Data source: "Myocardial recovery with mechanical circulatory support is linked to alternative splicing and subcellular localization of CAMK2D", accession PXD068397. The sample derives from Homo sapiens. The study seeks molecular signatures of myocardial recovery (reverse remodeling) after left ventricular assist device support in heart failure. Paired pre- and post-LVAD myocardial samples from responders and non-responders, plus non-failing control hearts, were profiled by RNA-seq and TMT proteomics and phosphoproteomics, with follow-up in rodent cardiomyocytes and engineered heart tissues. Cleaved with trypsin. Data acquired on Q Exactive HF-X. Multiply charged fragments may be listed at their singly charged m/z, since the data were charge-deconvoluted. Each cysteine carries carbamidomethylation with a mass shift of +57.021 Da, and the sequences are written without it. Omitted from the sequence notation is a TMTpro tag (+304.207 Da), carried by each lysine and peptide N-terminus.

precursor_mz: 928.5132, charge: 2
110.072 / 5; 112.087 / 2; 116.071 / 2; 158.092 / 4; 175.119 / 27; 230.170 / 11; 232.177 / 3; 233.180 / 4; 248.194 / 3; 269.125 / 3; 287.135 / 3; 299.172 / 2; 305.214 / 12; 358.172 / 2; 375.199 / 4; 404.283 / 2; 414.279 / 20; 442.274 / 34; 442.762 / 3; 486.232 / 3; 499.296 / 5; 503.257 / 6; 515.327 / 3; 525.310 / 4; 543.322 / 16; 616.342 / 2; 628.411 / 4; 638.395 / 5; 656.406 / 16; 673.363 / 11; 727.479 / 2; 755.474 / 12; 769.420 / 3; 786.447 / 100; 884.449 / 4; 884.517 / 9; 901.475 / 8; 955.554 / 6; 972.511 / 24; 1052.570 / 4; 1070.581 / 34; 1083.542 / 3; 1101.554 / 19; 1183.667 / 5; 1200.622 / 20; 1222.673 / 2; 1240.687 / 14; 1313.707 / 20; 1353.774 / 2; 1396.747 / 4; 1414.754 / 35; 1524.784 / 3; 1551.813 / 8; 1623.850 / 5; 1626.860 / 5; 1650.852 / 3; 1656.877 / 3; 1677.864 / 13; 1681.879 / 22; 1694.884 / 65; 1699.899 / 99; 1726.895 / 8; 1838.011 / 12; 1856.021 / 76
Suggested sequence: HTLVEADIGIQAER
Assignment confidence: 99%
Next best: none
Molecular formula: C74[13C]7H135N21[15N]2O26 | Theoretical neutral mass: 1855.0124 Da | Bonds covered: 12 of 13 | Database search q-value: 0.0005 | Organism: Homo sapiens
Ion assignments:
mz,ion
175.12,y1
375.20,y3
503.26,y4
616.34,y5
673.36,y6
786.45,y7
901.48,y8
972.51,y9
1101.55,y10
1200.62,y11
1313.71,y12
1414.75,y13
442.27,b1
543.32,b2
656.41,b3
755.47,b4
884.52,b5
955.55,b6
1070.58,b7
1183.67,b8
1240.69,b9
1353.77,b10
158.09,y1-NH3
287.14,y2-NH3
358.17,y3-NH3
486.23,y4-NH3
769.42,y7-NH3
884.45,y8-NH3
1083.54,y10-H2O
1396.75,y13-H2O
525.31,b2-H2O
638.40,b3-H2O
1052.57,b7-H2O
1222.67,b9-H2O
414.28,a1
515.33,a2
628.41,a3
727.48,a4
1856.02,precursor
299.17,int. GIQ
110.07,immonium H
112.09,immonium R-NH3
305.21,cleaved tag